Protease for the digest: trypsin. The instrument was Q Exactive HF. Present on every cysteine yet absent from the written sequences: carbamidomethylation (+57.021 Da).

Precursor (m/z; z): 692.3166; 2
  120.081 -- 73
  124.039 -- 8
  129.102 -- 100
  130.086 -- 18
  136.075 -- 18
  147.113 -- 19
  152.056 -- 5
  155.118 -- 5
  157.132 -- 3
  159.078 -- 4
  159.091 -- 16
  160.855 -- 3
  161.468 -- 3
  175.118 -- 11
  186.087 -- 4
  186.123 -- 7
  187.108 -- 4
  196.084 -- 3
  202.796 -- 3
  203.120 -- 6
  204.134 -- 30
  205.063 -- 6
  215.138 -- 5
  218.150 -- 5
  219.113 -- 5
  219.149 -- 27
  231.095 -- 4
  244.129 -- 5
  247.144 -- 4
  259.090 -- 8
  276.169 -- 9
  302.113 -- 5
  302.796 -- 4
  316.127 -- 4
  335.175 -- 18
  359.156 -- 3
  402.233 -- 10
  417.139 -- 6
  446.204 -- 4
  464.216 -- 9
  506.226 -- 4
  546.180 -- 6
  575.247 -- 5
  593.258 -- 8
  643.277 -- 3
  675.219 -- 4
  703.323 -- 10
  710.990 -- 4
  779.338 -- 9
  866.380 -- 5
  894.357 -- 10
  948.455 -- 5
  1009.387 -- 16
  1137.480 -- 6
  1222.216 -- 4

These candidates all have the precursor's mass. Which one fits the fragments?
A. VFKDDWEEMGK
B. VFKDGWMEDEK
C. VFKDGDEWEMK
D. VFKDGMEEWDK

VFKDDWEEMGK (A).

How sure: 99%
Ions assigned: 129.102 is y1-H2O, 120.081 is F immonium, 204.134 is y2, 219.149 is a2, 147.113 is y1, 335.175 is y3, 130.086 is y1-NH3, 1009.387 is y8, 159.091 is W immonium, 894.357 is y7, 276.169 is int(FK), 464.216 is y4, 779.338 is y6, 259.090 is int(EE), 593.258 is y5, 186.123 is y2-H2O, 546.180 is int(DDWE), 417.139 is int(DDW), 1137.480 is y9, 302.113 is int(DW), 575.247 is y5-H2O, 244.129 is int(KD), 446.204 is y4-H2O, 247.144 is b2, 187.108 is y2-NH3, 506.226 is int(FKDD), 231.095 is int(EE-CO), 316.127 is int(WE), 359.156 is int(KDD)